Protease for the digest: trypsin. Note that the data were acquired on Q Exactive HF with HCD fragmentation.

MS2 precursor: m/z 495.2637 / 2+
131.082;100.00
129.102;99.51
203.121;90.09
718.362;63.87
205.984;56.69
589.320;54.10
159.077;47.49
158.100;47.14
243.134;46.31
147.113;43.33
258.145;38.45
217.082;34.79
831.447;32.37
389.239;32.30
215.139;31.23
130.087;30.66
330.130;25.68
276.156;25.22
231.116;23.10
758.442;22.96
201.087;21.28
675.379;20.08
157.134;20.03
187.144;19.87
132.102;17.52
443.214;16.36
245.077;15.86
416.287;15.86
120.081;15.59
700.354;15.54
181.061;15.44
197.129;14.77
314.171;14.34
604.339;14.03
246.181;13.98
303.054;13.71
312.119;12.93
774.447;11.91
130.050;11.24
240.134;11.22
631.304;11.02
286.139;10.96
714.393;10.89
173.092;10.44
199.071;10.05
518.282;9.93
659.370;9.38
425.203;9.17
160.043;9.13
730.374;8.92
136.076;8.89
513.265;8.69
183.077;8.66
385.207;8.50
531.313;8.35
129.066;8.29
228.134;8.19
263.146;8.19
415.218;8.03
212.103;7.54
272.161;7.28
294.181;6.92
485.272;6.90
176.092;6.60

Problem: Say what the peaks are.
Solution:
  129.102 y(1)-H2O
  130.087 y(1)-NH3
  131.082 a(2)
  147.113 y(1)
  159.077 b(2)
  258.145 y(2)-H2O
  272.161 b(3)
  276.156 y(2)
  312.119 EAE-H2O internal
  314.171 AIE internal
  330.130 EAE internal
  385.207 AIEA internal
  389.239 y(3)
  443.214 IEAE internal
  518.282 y(4)
  589.320 y(5)
  700.354 y(6)-H2O
  718.362 y(6)
  831.447 y(7)

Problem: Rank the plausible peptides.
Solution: SAIEAELEK - almost certain, 99%

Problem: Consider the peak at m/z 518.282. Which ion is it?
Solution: m/z 518.282 is y(4): the last 4 residues (ELEK), charge 1+.